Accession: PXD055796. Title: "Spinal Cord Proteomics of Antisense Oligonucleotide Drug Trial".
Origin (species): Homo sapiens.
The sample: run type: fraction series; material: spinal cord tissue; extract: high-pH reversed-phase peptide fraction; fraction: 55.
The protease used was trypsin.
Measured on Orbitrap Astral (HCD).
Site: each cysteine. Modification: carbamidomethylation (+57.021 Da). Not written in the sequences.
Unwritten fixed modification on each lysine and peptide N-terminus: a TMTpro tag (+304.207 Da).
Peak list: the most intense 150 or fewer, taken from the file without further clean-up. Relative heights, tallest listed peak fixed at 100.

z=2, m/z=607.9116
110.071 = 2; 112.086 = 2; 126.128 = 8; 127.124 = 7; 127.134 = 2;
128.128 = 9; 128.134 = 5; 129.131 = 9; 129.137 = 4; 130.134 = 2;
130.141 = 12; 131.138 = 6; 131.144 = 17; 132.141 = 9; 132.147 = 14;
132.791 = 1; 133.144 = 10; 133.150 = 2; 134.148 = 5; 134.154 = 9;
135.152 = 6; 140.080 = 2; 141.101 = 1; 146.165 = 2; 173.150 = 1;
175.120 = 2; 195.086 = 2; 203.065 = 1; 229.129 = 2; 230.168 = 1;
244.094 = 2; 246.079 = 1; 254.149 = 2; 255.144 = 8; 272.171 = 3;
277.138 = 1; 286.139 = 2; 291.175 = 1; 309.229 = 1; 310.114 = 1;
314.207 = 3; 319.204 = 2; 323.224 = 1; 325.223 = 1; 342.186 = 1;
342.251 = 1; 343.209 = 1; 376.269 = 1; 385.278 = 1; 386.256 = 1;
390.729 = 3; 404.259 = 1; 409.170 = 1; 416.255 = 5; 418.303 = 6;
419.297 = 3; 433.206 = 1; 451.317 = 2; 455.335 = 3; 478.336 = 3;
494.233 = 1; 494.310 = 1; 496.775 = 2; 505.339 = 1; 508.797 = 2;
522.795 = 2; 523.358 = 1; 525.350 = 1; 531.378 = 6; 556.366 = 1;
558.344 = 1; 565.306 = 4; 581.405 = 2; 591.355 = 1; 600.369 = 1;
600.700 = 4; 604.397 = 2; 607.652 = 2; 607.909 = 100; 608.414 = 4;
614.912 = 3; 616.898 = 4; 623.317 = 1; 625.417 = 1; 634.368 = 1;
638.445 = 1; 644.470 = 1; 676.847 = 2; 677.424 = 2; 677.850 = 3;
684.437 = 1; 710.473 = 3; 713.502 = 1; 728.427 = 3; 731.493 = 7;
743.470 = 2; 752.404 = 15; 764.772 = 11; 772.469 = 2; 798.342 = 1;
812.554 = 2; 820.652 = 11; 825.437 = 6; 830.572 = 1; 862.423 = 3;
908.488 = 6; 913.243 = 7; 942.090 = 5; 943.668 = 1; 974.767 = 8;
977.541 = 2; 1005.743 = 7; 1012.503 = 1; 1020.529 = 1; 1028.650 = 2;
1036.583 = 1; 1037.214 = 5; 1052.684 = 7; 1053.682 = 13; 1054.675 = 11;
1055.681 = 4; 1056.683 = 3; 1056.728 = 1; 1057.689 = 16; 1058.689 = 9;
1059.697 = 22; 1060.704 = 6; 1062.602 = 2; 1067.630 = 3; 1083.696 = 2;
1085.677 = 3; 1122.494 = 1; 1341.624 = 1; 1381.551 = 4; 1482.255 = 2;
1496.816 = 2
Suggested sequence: LLLSVLPR
Est. probability: 90%
Modifications: only the fixed ones; Share of listed intensity explained: 30%; Backbone bonds with an ion: 7 of 7; Protein match: Adenylate cyclase type 5 (ADCY5, O95622); Residues: 431-438; Species: Homo sapiens
Fragment annotation: 131.144 reporter ion, 132.147 reporter ion, 130.141 reporter ion, 133.144 reporter ion, 134.154 reporter ion, 128.128 reporter ion, 132.141 reporter ion, 129.131 reporter ion, 126.128 reporter ion, 255.144 y2-NH3, 127.124 reporter ion, 731.493 b4, 131.138 reporter ion, 418.303 b1, 135.152 reporter ion, 531.378 b2, 134.148 reporter ion, 128.134 reporter ion, 129.137 reporter ion, 272.171 y2, 133.150 reporter ion, 130.134 reporter ion, 812.554 b5-H2O, 175.120 y1, 127.134 reporter ion, 112.086 imm(R-NH3), 830.572 b5, 684.437 y6, 644.470 b3, 713.502 b4-H2O, 943.668 b6